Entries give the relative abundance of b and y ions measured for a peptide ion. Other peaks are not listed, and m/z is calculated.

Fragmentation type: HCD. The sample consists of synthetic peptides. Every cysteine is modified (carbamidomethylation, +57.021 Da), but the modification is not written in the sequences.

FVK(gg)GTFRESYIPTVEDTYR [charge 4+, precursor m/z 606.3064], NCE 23
175.119; 50 [y1]
247.144; 50 [b2]
338.182; 40 [y2]
342.153; 40 [y5++]
391.688; 70 [y6++]
439.230; 100 [y3]
489.282; 40 [b3]
490.738; 600 [y8++]
547.619; 30 [b13+++]
554.257; 290 [y4]
583.801; 60 [b9++]
665.333; 620 [b10++]
683.299; 590 [y5]
721.875; 1000 [b11++]
770.401; 40 [b12++]
782.368; 250 [y6]
820.925; 240 [b13++]
870.459; 80 [b14++]
883.416; 120 [y7]
980.468; 180 [y8]
1329.659; 50 [b10]
1442.743; 40 [b11]

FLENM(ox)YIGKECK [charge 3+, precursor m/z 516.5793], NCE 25
147.113; 40 [y1]
261.160; 200 [b2]
307.143; 40 [y2]
311.155; 20 [y5++]
390.202; 10 [b3]
436.186; 20 [y3]
449.229; 10 [y7++]
522.746; 40 [y8++]
579.768; 170 [y9++]
621.302; 120 [y5]
644.289; 1000 [y10++]
651.281; 10 [b5]
700.831; 320 [y11++]
734.387; 40 [y6]
814.344; 10 [b6]
897.450; 40 [y7]
1044.485; 10 [y8]

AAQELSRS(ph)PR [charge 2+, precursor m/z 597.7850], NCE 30
143.081; 20 [b2]
175.119; 40 [y1]
271.140; 50 [b3]
272.172; 1000 [y2]
398.197; 20 [y6++]
400.183; 50 [b4]
439.170; 20 [y3]
513.267; 40 [b5]
526.748; 60 [y8++]
562.266; 20 [y9++]
595.271; 20 [y4]
682.303; 50 [y5]
756.400; 40 [b7]
795.387; 30 [y6]
923.398; 210 [b8]

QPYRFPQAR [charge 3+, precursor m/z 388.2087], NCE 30
175.119; 333 [y1]
226.119; 97 [b2]
236.137; 194 [y4++]
246.156; 280 [y2]
309.672; 11 [y5++]
374.215; 505 [y3]
387.722; 667 [y6++]
395.206; 21 [b6++]
469.254; 850 [y7++]
471.267; 1000 [y4]
494.754; 140 [b8++]
517.780; 452 [y8++]
618.336; 634 [y5]
692.352; 21 [b5]
789.404; 21 [b6]

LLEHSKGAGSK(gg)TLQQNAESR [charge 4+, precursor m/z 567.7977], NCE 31
175.119; 70 [y1]
227.175; 280 [b2]
262.151; 430 [y2]
352.670; 50 [y6++]
356.218; 60 [b3]
391.194; 440 [y3]
418.735; 50 [b8++]
441.905; 40 [b12+++]
462.231; 760 [y4]
473.241; 50 [y8++]
479.600; 100 [b13+++]
493.277; 60 [b4]
522.286; 250 [b14+++]
564.972; 120 [b15+++]
576.274; 1000 [y5]
580.309; 40 [b5]
602.987; 70 [b16+++]
611.831; 70 [b11++]
626.666; 60 [b17+++]
638.324; 140 [y17+++]
644.834; 50 [y10++]
662.354; 270 [b12++]
681.339; 300 [y18+++]
704.332; 750 [y6]
716.861; 40 [y12++]
718.896; 280 [b13++]
719.033; 140 [y19+++]
782.926; 320 [b14++]
832.391; 240 [y7]
836.462; 50 [b8]
846.955; 90 [b15++]
888.453; 60 [y16++]
945.475; 60 [y8]
1046.522; 60 [y9]